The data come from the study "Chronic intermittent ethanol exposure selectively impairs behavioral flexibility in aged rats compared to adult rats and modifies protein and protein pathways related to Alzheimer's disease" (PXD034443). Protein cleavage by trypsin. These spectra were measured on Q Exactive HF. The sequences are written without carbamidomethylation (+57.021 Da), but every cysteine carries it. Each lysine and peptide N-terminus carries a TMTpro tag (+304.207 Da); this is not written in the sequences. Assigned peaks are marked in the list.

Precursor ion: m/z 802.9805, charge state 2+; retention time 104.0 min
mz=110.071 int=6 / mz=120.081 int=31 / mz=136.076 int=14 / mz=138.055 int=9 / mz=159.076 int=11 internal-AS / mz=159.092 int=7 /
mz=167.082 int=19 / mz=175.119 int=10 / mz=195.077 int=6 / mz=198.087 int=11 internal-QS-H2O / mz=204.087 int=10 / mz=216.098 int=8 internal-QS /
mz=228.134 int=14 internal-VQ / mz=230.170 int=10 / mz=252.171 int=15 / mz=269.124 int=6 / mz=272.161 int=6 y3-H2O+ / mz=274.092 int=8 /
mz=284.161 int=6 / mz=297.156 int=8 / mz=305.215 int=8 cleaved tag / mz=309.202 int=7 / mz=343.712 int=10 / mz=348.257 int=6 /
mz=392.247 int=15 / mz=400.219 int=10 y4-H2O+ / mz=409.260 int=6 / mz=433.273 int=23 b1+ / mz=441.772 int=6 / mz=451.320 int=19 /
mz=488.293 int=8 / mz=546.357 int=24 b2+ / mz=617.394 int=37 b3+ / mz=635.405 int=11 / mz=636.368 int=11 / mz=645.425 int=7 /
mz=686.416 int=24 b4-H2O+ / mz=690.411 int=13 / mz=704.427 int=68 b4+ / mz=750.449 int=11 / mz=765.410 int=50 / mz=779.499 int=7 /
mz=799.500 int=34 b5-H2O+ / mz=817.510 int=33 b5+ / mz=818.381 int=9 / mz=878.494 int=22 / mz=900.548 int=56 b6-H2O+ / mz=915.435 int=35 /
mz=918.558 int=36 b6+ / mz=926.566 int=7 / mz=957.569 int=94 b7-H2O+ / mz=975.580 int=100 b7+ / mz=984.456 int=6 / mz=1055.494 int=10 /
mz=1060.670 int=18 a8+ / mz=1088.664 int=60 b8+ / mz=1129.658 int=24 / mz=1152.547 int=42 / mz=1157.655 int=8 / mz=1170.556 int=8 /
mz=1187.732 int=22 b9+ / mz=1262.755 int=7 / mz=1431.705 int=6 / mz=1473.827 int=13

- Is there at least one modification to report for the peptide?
  Nope.

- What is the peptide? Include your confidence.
  QIASLTGLVQSAL (prob. 99%)

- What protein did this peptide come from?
  SRC kinase signaling inhibitor 1 (Srcin1, Q9QXY2), residues 609 to 621; the same sequence is also encoded elsewhere (other genes: 2).